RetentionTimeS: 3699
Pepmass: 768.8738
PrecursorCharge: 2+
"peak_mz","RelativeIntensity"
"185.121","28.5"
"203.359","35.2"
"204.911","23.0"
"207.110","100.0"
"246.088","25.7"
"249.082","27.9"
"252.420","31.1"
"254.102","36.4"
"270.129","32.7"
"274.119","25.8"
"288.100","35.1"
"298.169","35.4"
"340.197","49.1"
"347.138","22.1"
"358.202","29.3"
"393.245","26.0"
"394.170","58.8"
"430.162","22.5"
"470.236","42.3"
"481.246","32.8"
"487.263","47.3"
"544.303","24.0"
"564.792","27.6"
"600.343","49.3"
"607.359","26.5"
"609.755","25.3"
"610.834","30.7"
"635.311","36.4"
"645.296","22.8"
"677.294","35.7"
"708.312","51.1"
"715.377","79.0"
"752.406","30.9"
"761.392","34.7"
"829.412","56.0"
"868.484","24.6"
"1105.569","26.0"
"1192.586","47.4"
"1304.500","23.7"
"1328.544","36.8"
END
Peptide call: GGMVSYLNDLPSQR
Confidence: firm, 99%
Runners-up: none
Modifications: none
Precursor mass error: -4.7 ppm
Intensity explained: 26%
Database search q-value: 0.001
From protein: Peroxisomal acyl-coenzyme A oxidase 1 (Acox1, P07872)
Protein positions: 449-462
Observed mass: 1535.733 Da
Stretches of unproven order: G1-M3, Y6-L7, P11-R14
What each peak is:
mz,ion
487.26,y4
600.34,y5
715.38,y6
829.41,y7
1105.57,y9
1192.59,y10
246.09,b3
470.24,y4-NH3

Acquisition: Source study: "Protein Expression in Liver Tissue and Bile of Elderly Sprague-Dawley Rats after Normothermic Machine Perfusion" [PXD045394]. Sample organism: Rattus norvegicus. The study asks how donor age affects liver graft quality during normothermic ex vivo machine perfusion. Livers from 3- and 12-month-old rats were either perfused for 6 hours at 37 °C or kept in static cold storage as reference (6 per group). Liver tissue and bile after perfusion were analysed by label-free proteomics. Protease used: trypsin. Tandem mass spectra were obtained on impact II.